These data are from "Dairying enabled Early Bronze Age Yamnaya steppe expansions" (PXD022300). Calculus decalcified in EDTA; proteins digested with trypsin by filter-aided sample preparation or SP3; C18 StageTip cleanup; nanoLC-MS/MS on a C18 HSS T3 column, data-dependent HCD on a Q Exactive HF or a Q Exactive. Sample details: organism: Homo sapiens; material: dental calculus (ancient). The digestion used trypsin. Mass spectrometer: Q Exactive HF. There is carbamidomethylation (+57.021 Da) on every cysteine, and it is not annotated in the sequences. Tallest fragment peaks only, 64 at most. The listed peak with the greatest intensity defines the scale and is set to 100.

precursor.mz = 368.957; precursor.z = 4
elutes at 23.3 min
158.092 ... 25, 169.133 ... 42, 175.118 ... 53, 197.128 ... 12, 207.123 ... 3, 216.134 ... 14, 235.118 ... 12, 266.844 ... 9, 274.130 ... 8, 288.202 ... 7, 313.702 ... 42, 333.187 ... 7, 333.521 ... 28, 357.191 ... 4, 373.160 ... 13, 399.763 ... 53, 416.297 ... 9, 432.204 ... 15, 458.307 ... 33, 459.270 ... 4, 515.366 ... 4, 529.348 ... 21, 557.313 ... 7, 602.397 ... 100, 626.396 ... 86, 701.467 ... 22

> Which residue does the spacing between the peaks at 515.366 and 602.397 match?
Here the gap is 87.031, a match for serine (S) with its residue mass of 87.032.

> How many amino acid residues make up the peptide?
13 residues.

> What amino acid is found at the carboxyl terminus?
Arginine, i.e. R.

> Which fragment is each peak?
175.118: y1 +R; 416.297: y3 +LK; 515.366: y4 +V; 602.397: y5 +S; 701.467: y6 +V; 399.763: y7²⁺ +P; 266.844: y7³⁺; 216.134: b2 +SK; 432.204: b4 +TD; 158.092: y1-NH3; 169.133: int PV-CO; 197.128: int PV

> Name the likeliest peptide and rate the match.
SKTDQDPVSVLKR - 0.99